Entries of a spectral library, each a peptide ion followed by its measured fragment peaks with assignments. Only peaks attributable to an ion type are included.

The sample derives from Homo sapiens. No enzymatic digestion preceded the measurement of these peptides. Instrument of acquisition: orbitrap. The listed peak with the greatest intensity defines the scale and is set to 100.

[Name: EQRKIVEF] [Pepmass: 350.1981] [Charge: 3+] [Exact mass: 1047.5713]
• 84.045 — 16 <imm(E-H2O)>
• 84.081 — 3 <imm(K-NH3)>
• 86.097 — 23 <imm(L/I)>
• 102.055 — 10 <a1>
• 120.081 — 100 <imm(F)>
• 166.086 — 32 <y1>
• 201.124 — 2 <int(VE-CO)>
• 229.119 — 1 <int(VE)>
• 240.098 — 2 <b2-H2O>
• 277.118 — 3 <y2-H2O>
• 328.199 — 2 <b5²⁺>
• 377.733 — 1 <b6²⁺>
• 396.199 — 6 <b3-H2O>
• 414.213 — 2 <b3>
• 433.248 — 2 <b7-H2O²⁺>
• 524.295 — 7 <b4-H2O>
• 542.306 — 3 <b4>
• 637.381 — 15 <b5-H2O>
• 655.389 — 2 <b5>
• 736.445 — 15 <b6-H2O>
• 1048.584 — 11 <precursor>
Confidence: high, 99%

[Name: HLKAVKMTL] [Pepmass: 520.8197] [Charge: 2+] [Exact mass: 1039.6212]
• 72.079 — 12 <imm(V)>
• 74.061 — 38 <imm(T)>
• 84.082 — 43 <imm(K-NH3)>
• 86.097 — 87 <imm(L/I)>
• 104.053 — 9 <imm(M)>
• 110.072 — 100 <imm(H)>
• 132.102 — 19 <y1>
• 215.140 — 6 <y2-H2O>
• 223.156 — 47 <a2>
• 233.150 — 16 <y2>
• 251.151 — 48 <b2>
• 427.304 — 6 <int(KAVK)>
• 492.284 — 5 <y4>
• 549.350 — 7 <b5>
• 662.383 — 8 <y6>
• 790.487 — 29 <y7>
Confidence: high, 99%

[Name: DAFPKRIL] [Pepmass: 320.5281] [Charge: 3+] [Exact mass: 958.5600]
• 70.066 — 35 <imm(P)>
• 84.082 — 2 <imm(K-NH3)>
• 86.097 — 26 <imm(L/I)>
• 88.040 — 36 <a1>
• 120.081 — 63 <imm(F)>
• 132.102 — 5 <y1>
• 159.077 — 21 <a2>
• 169.061 — 2 <b2-H2O>
• 187.072 — 4 <b2>
• 191.118 — 17 <int(AF-CO)>
• 219.113 — 3 <int(AF)>
• 226.155 — 2 <int(PK)>
• 382.256 — 3 <int(PKR)>
• 401.288 — 10 <y3>
• 495.340 — 2 <int(PKRI)>
• 512.352 — 1 <y4-NH3>
• 529.383 — 36 <y4>
• 609.409 — 1 <y5-NH3>
• 626.435 — 100 <y5>
• 773.503 — 14 <y6>
• 959.570 — 17 <precursor>
Confidence: fairly high, 90%
Could also be: DAFLKRPI [very low, 5%]

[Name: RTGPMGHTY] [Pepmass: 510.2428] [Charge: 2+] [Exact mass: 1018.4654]
• 74.061 — 14 <imm(T)>
• 110.072 — 100 <imm(H)>
• 112.087 — 2 <imm(R-NH3)>
• 136.076 — 7 <imm(Y)>
• 167.093 — 9 <int(GH-CO)>
• 182.082 — 16 <y1>
• 195.087 — 6 <int(GH)>
• 239.115 — 7 <int(HT)>
• 258.156 — 1 <b2>
• 265.118 — 6 <y2-H2O>
• 283.129 — 32 <y2>
• 315.176 — 2 <b3>
• 402.177 — 11 <y3-H2O>
• 410.700 — 3 <b8-H2O²⁺>
• 411.192 — 2 <b8-NH3²⁺>
• 459.196 — 5 <y4-H2O>
• 515.276 — 8 <a5>
• 543.272 — 16 <b5>
• 572.302 — 11 <a6>
• 583.266 — 3 <b6-NH3>
• 600.292 — 88 <b6>
• 709.357 — 48 <a7>
• 720.317 — 2 <b7-NH3>
• 737.353 — 57 <b7>
• 838.399 — 24 <b8>
• 845.356 — 1 <y8-H2O>
• 1019.477 — 22 <precursor>
Confidence: high, 99%

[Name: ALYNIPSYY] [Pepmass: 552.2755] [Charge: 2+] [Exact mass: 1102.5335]
• 86.097 — 21 <imm(L/I)>
• 87.056 — 1 <imm(N)>
• 136.076 — 100 <imm(Y)>
• 157.097 — 4 <int(PS-CO)>
• 157.134 — 14 <a2>
• 167.082 — 6 <int(PS-H2O)>
• 182.082 — 40 <y1>
• 185.092 — 10 <int(PS)>
• 185.129 — 10 <b2>
• 200.140 — 3 <int(NI-CO)>
• 223.108 — 8 <int(SY-CO)>
• 228.135 — 4 <int(NI)>
• 233.093 — 2 <int(SY-H2O)>
• 249.159 — 1 <int(LY-CO)>
• 250.118 — 3 <int(YN-CO)>
• 251.102 — 6 <int(SY)>
• 277.155 — 1 <int(LY)>
• 278.114 — 18 <int(YN)>
• 345.145 — 21 <y2>
• 391.198 — 11 <int(LYN)>
• 432.176 — 2 <y3>
• 434.242 — 2 <a4>
• 445.209 — 3 <b4-NH3>
• 462.236 — 13 <b4>
• 504.283 — 2 <int(LYNI)>
• 511.223 — 2 <y4-H2O>
• 529.232 — 17 <y4>
• 547.325 — 5 <a5>
• 558.297 — 4 <b5-NH3>
• 575.320 — 13 <b5>
Confidence: high, 99%